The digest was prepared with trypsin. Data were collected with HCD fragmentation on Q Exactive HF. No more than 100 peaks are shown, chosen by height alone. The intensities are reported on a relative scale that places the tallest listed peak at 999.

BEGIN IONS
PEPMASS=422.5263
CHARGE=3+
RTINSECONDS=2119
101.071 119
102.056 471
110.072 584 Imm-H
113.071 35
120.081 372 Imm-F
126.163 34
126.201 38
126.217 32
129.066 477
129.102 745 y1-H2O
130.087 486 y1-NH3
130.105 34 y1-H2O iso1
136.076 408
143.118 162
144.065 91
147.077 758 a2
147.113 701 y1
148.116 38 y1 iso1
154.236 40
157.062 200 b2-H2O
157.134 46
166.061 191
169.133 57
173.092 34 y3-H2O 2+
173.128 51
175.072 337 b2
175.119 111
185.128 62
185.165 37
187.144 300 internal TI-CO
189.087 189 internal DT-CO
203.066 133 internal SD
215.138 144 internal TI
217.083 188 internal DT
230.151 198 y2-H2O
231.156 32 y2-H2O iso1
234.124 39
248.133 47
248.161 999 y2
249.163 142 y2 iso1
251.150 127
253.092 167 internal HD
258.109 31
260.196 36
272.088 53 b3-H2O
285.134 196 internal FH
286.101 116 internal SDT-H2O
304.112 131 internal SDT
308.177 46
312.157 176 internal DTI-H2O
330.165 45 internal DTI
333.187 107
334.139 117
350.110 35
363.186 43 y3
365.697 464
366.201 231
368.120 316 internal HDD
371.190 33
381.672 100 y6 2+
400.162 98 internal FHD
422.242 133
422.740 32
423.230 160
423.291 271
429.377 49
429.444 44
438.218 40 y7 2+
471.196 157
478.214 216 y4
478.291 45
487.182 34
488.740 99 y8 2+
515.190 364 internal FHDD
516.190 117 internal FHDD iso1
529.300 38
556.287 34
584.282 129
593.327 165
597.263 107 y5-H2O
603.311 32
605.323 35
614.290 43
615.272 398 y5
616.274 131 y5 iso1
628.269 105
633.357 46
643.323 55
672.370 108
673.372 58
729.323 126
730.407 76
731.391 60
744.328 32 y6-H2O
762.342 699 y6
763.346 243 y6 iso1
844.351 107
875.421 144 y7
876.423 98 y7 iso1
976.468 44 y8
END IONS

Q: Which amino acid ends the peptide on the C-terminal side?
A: That is lysine (K).

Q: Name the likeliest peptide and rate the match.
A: SSDTIFHDDTK
Confidence: high, 99%